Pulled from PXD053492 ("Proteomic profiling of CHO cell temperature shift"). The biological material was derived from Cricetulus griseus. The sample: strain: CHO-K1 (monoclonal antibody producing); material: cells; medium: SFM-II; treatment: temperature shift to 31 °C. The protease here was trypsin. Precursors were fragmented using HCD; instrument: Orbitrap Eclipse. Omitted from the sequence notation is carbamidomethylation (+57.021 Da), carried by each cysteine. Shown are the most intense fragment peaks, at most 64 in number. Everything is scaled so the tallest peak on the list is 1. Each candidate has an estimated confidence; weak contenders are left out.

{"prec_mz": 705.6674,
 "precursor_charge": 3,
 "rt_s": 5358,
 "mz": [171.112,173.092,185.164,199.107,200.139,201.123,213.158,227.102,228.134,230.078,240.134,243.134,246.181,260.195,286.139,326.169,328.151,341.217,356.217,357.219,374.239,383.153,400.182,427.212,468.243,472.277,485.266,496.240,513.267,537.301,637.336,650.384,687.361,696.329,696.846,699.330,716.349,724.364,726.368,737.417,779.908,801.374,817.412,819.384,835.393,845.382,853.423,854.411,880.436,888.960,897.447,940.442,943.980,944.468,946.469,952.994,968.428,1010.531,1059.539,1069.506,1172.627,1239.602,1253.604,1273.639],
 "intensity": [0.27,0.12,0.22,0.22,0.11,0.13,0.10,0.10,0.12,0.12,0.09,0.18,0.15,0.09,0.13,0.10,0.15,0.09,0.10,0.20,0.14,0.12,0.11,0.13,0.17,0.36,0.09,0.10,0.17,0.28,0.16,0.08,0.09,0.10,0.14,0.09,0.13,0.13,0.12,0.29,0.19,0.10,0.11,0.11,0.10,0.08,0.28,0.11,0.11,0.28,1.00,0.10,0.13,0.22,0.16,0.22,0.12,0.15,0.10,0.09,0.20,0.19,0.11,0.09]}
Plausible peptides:
#1 EKFEGVELNTDESPM[Oxidation]VFK	90%
Modifications: oxidation on M15
Molecular formula: C93H143N21O33S
Theoretical neutral mass: 2113.9878 Da
Explained intensity: 14%
Order not shown by the fragments: E1-E7, L8-N9, P14-K18
Fragment assignments:
240.13  b2-H2O
427.21  y7²⁺
637.34  y5
696.33  b12²⁺
724.36  y6
801.37  b7-H2O
819.38  b7
835.39  y7-H2O
853.42  y7
968.43  y8
1069.51  y9
Looks chimeric with: IVQAFGTEVLLENGDIDRK (3+, m/z 706.38): b2 213.16, b3 341.22, y7 817.41, y9 1059.54, y10 1172.63